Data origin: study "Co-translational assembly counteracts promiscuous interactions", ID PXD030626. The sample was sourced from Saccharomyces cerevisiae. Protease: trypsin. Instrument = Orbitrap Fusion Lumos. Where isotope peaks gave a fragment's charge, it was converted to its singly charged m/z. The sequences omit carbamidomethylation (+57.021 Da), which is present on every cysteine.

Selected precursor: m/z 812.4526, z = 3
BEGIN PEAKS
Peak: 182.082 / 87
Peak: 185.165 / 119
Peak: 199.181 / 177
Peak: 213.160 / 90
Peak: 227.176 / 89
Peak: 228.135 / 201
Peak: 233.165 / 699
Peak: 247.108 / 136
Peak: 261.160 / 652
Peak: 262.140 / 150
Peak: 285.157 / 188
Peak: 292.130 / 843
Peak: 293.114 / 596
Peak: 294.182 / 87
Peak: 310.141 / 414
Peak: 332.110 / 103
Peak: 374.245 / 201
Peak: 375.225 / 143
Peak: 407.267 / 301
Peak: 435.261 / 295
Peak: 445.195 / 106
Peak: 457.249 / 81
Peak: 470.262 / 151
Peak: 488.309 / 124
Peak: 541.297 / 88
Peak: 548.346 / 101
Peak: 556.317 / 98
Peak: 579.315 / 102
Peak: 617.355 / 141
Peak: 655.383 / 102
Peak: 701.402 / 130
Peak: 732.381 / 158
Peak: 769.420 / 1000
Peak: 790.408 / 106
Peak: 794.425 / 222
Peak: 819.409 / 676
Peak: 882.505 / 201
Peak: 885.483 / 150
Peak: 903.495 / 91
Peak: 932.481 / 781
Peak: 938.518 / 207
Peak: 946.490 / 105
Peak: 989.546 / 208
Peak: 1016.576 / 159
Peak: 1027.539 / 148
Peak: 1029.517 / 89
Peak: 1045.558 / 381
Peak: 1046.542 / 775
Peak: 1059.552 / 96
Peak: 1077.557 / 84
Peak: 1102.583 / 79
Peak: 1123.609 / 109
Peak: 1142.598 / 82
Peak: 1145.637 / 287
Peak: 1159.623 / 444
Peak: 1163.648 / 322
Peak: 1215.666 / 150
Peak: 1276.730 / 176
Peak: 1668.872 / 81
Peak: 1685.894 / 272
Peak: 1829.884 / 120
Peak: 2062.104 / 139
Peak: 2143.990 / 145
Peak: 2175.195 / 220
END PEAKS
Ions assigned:
- internal-LL-28, 199.181
- internal-LL, 227.176
- internal-LN, 228.135
- a2, 233.165
- b2, 261.160
- y2, 262.140
- internal-SDE, 332.110
- b3, 374.245
- y3, 375.225
- internal-LSDE, 445.195
- y4, 488.309
- y5, 617.355
- y6, 732.381
- y7, 819.409
- y9-17, 1029.517
- y9, 1046.542
- y10-17, 1142.598
- b10-18, 1145.637
- y10, 1159.623
- b10, 1163.648
- b11, 1276.730
- y15-17, 1668.872
- y15, 1685.894
- y18, 2062.104
- y19, 2175.195
Ranking:
* FLLFTKPTNTLLNLSDEIIDK: firm
Formula: C113H183N25O34
Calculated monoisotopic mass: 2434.3359 Da
Precursor error: +0.0 ppm
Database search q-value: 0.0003
Neutral mass: 2434.336 Da
Residues the ladder does not order: F1-L2, F4-K6, P7-T10, N13-L14, D20-K21